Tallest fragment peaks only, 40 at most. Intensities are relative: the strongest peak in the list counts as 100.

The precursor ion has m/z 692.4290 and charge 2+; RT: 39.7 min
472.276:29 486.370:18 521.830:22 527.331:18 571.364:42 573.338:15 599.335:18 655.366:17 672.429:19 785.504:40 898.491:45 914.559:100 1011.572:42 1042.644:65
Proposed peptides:
* LEVKEIADILLK (firm)
Monoisotopic mass: 1382.8385 Da; Precursor error: +3.6 ppm; Share of listed intensity explained: 84%; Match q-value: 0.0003
Peaks accounted for: y(4) (486.37) | y(9)++ (521.83) | y(10)++ (571.36) | b(5) (599.34) | y(6) (672.43) | y(7) (785.50) | b(8) (898.49) | y(8) (914.56) | b(9) (1011.57) | y(9) (1042.64)

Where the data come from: Organism(s): Arabidopsis thaliana. In vivo substrate trapping of the chloroplast chaperone CLPC1 in Arabidopsis thaliana. Rosette leaf extracts from plants expressing STREPII-tagged CLPC1 wild type or a Walker B trap mutant were affinity purified and analysed by gel-slice LC-MS/MS to find enriched interactors. Recorded for this sample: material: rosette leaf, StrepTactin affinity eluate. Peptides were produced with trypsin as the protease. Which instrument? Q Exactive.